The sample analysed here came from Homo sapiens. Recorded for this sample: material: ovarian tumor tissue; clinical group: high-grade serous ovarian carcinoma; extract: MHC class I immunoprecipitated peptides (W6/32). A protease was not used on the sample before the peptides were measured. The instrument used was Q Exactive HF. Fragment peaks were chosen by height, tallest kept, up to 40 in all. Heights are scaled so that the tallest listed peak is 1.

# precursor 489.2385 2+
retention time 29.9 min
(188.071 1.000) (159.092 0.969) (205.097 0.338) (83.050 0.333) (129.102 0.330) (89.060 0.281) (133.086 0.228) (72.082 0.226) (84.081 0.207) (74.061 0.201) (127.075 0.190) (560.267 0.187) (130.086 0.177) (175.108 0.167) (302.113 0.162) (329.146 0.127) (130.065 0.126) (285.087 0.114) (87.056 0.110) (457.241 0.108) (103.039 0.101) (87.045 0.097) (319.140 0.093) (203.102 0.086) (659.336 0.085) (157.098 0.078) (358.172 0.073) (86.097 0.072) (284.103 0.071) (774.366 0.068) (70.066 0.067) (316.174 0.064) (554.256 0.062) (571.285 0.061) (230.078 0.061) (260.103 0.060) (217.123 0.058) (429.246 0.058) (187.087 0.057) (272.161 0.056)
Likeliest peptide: TTKNDVNW
Probability correct: 99%
Modifications: none
Calculated mass: 976.4614 Da
Error: +1.1 ppm
Protein's organism: Homo sapiens
Order not shown by the fragments: K3-D5
Labelled peaks: Imm-V 72.082, a(1) 74.061, Imm-K-NH3 84.081, Imm-N 87.056, Imm-W 159.092, a(2) 175.108, y(1)-H2O 187.087, b(2) 203.102, y(1) 205.097, y(2)-NH3 302.113, y(2) 319.140, NDV internal 329.146, KND internal 358.172, KNDV internal 457.241, b(5) 560.267, b(6) 659.336